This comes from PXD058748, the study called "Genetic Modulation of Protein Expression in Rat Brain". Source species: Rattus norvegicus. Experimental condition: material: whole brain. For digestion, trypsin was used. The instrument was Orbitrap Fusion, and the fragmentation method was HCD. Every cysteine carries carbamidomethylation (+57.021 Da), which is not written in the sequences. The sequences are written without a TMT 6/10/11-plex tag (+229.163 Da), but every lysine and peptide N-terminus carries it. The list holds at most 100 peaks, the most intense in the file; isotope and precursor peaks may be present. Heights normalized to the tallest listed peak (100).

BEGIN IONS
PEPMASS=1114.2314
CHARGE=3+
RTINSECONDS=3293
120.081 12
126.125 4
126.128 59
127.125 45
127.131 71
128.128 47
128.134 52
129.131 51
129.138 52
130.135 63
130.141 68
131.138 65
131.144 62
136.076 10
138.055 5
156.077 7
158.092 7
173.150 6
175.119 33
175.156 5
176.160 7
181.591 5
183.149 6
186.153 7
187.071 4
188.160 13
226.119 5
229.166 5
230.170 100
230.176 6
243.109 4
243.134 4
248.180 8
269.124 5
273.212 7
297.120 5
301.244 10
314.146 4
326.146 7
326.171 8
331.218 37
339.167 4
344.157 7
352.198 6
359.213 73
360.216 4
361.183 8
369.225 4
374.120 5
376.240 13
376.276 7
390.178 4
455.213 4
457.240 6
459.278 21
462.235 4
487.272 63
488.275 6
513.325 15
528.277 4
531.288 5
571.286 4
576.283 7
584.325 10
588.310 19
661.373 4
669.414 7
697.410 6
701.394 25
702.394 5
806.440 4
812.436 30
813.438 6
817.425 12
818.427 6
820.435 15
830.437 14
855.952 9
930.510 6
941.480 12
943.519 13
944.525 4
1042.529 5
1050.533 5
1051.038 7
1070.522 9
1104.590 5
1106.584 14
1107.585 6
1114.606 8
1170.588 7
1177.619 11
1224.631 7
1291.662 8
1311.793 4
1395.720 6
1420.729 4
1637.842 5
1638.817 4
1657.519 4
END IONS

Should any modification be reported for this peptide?
Modified: yes (oxidation on M8).

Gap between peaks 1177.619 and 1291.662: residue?
Difference 114.043, in line with asparagine (N) (residue mass 114.043).

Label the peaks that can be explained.
120.081 = F immonium, 126.125 = reporter ion, 126.128 = reporter ion, 127.125 = reporter ion, 127.131 = reporter ion, 128.128 = reporter ion, 128.134 = reporter ion, 129.131 = reporter ion, 129.138 = reporter ion, 130.135 = reporter ion, 130.141 = reporter ion, 131.138 = reporter ion, 131.144 = reporter ion, 136.076 = Y immonium, 158.092 = y1-NH3, 175.119 = y1, 187.071 = int(GE), 226.119 = int(QP), 230.170 = intact tag, 243.109 = int(QN), 243.134 = int(LE), 314.146 = int(QNA), 326.171 = int(PLD), 331.218 = a1, 344.157 = y3-NH3, 359.213 = b1, 360.216 = b1 isotope, 361.183 = y3, 374.120 = int(DEE), 390.178 = int(FQN), 455.213 = int(PLDE), 457.240 = y4-NH3, 459.278 = a2, 462.235 = int(NAYL), 487.272 = b2, 488.275 = b2 isotope, 531.288 = y5, 571.286 = y6-NH3, 584.325 = b3, 588.310 = y6, 669.414 = a4, 697.410 = b4, 701.394 = y7, 702.394 = y7 isotope, 812.436 = b5, 813.438 = b5 isotope, 830.437 = y8, 941.480 = b6, 943.519 = y9, 944.525 = y9 isotope, 1042.529 = a7, 1070.522 = b7, 1106.584 = y10, 1107.585 = y10 isotope, 1177.619 = y11, 1291.662 = y12, 1637.842 = y15

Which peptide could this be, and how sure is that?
{"EQPLDEEM[Oxidation]KEAFQNAYLELGGLGER": "secure, 99%"}

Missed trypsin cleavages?
The number of missed sites is 1: after K9.

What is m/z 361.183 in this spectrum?
Ion: y3. m/z: 361.183. Corresponds to the last 3 residues (GER), charge 1+.

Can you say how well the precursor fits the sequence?
The calculated m/z is 1114.2306, so the error is +0.7 ppm.

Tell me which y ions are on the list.
y1, y3, y5, y6, y7, y8, y9, y10, y11, y12 and y15.